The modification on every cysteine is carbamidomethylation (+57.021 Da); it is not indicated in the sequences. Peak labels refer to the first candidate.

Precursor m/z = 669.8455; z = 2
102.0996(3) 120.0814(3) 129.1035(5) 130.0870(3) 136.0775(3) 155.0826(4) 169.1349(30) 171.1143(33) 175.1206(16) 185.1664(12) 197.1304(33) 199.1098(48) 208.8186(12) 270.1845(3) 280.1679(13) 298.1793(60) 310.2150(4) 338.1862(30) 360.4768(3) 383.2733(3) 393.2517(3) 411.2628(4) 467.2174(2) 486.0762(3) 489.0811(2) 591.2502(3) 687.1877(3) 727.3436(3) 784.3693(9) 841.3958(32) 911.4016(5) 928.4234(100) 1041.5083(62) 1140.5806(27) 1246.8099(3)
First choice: unidentified
Measured neutral mass: 1337.676 Da

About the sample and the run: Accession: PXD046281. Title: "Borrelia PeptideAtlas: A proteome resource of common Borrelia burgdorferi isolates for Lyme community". Origin (species): Borreliella burgdorferi.